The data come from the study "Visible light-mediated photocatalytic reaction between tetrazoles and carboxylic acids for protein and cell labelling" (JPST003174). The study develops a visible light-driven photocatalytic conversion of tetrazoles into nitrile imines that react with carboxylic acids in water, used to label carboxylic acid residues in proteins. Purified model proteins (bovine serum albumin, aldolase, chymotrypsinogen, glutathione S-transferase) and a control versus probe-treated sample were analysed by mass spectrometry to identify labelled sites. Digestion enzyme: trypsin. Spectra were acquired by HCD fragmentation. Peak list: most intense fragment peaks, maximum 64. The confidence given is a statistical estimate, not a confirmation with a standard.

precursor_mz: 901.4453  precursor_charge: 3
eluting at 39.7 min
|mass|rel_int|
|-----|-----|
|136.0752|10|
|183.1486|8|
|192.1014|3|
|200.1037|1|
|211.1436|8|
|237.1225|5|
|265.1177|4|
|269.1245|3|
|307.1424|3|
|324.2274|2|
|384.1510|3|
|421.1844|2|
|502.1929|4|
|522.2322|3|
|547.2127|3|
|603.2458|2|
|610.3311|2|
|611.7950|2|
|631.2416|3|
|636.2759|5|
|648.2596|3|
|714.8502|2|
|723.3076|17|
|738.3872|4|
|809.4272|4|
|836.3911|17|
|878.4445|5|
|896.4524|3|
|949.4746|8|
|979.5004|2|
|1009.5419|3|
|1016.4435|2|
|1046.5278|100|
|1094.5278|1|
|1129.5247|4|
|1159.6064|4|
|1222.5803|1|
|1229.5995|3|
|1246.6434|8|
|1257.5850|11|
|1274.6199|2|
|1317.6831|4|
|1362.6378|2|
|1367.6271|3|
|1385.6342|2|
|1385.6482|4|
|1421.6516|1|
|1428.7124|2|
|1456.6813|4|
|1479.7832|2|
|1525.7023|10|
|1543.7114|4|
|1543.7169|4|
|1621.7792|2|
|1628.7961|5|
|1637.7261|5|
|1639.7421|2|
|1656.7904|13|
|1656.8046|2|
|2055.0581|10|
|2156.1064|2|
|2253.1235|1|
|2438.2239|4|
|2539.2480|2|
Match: YTN(-17.03)ANTPDRLQQASLPLLSNTNC(+57.02)K (long shot); or YTNAN(-17.03)TPDRLQQASLPLLSNTNC(+57.02)K (long shot)
Positional isomers that this scan does not fully resolve.
Neutral mass: 2701.314 Da
Peak annotations for the first candidate:
ion	m/z
y2	307.1424
y3	421.1844
y4	522.2322
y5	636.2759
y6	723.3076
y7	836.3911
y8	949.4746
y9	1046.5278
y10	1159.6064
y11	1246.6434
y12	1317.6831
y17^2	979.5004
y18	2055.0581
y19	2156.1064
y22	2438.2239
y23	2539.2480
b2	265.1177
b5	547.2127
b6	648.2596
b9	1016.4435
b10	1129.5247
b11	1257.5850
b12	1385.6482
b13	1456.6813
b14	1543.7114
b15	1656.8046
y13-17	1428.7124
y20-17	2253.1235
b12-18	1367.6271
b14-18	1525.7023
a2	237.1225
a15	1628.7961
LP-28 internal	183.1486
QA internal	200.1037
LP internal	211.1436
LPL internal	324.2274
TN(-17.03)AN internal	384.1510
PDRLQ internal	610.3311
PDRLQQ internal	738.3872
imm(Y)	136.0752